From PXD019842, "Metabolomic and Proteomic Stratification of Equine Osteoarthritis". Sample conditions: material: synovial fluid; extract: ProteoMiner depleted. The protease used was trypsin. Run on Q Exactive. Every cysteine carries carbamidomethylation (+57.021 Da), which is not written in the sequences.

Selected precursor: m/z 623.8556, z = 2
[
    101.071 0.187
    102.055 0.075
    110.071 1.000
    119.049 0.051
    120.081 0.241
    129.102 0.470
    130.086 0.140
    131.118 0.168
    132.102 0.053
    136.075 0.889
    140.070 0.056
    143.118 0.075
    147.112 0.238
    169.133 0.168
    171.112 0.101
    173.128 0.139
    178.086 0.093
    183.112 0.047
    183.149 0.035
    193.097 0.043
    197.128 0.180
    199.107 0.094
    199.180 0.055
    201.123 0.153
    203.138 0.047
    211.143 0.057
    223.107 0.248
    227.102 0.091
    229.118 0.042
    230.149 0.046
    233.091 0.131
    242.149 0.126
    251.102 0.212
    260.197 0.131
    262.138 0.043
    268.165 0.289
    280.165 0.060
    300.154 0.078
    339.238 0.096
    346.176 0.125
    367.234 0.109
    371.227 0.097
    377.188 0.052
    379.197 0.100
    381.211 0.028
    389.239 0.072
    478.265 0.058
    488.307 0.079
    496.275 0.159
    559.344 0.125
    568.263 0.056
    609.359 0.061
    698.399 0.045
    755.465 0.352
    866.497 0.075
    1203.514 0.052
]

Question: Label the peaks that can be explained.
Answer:
m/z 147.112: y1 +K
m/z 260.197: y2 +L
m/z 389.239: y3 +E
m/z 488.307: y4 +V
m/z 559.344: y5 +A
m/z 755.465: y7 +PV
m/z 251.102: b2 +YS
m/z 129.102: y1-H2O
m/z 130.086: y1-NH3
m/z 371.227: y3-H2O
m/z 866.497: y8-NH3
m/z 233.091: b2-H2O
m/z 346.176: b3-H2O
m/z 223.107: a2
m/z 268.165: internal-PVA
m/z 300.154: internal-AVE
m/z 367.234: internal-PVAV
m/z 496.275: internal-PVAVE
m/z 609.359: internal-PVAVEL
m/z 101.071: imm(Q)
m/z 102.055: imm(E)
m/z 136.075: imm(Y)

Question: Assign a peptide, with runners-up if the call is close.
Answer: YSLQPVAVELK
Conf.: 99%

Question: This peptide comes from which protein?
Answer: Phosphoglycerate kinase 1 (PGK1, P00559), residues 76 to 86 (shared; other genes: 1).

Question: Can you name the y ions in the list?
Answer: y1, y2, y3, y4, y5 and y7.

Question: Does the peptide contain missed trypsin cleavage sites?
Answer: Zero missed sites.